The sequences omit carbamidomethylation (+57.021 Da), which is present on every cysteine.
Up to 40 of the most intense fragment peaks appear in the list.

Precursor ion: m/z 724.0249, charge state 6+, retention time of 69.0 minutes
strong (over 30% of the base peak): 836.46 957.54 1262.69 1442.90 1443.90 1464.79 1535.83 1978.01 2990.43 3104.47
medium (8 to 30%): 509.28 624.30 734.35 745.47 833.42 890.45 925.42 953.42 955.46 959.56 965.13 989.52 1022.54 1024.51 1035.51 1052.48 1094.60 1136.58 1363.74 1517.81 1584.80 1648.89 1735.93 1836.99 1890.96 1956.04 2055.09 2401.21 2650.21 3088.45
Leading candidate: VLAGDKFNHDEDTFQLKSERYPEAAQNVNWLVDTFNK
Reliability: low
Neutral mass: 4338.106 Da
Fragment ions: {"y4": 509.28, "y5": 624.30, "y7": 836.46, "y8": 1022.54, "y9": 1136.58, "b26": 2990.43, "b27": 3104.47, "b27^3+": 1035.51}

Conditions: The sample analysed here came from Candida albicans. Conditions of this sample: strain: T0; genotype: wild type; material: cells; medium: YPD; time: exponential phase (OD 1.0-1.5). The sample was digested using trypsin. The data come from Q Exactive.